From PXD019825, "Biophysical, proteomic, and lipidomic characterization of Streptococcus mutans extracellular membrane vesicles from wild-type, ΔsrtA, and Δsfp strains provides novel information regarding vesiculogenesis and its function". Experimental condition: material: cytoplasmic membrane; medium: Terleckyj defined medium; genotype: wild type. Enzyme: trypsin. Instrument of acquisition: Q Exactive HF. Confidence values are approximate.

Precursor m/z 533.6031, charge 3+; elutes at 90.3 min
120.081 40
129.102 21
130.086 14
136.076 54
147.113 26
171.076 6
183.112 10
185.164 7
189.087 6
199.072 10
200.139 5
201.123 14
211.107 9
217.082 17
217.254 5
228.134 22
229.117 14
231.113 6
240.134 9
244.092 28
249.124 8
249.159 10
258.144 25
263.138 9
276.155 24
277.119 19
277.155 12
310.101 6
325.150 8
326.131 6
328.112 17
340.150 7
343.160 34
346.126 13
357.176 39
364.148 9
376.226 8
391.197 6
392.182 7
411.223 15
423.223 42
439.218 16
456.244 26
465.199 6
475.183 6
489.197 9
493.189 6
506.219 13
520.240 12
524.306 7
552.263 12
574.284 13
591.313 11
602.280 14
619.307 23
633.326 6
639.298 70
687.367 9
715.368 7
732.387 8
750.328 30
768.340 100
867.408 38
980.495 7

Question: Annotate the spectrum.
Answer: y6 768.340, y5 639.298, immonium Y 136.076, y3 423.223, immonium F 120.081, b3 357.176, y7 867.408, internal NEV 343.160, y6-H2O 750.328, internal NE 244.092, b4 456.244, y1 147.113, y2-H2O 258.144, y2 276.155, b5 619.307, b2 228.134, y1-H2O 129.102, internal EF 277.119, internal ES 217.082, internal ESE-H2O 328.112, b4-NH3 439.218, internal EV 229.117, internal EV-CO 201.123, b5-NH3 602.280, y1-NH3 130.086, internal ESE 346.126, internal YL 277.155, y4 552.263, a5 591.313, internal YL-CO 249.159, internal ES-H2O 199.072, internal VY 263.138, internal SEF 364.148, b2-NH3 211.107, internal EF-CO 249.124, internal NEV-H2O 325.150, b6 732.387, b6-NH3 715.368, b3-NH3 340.150, internal EVY 392.182, y8 980.495, internal ESEF 493.189, internal ES-CO 189.087, a2 200.139

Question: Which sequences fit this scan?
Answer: LNEVYLVESEFEK
Conf.: 99%
Competing matches: none close

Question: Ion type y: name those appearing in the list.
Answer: y1, y2, y3, y4, y5, y6, y7 and y8.

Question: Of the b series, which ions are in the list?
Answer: b2, b3, b4, b5 and b6.

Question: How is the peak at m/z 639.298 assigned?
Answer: m/z 639.298 is labelled y5, which refers to the last 5 residues (SEFEK), charge 1+.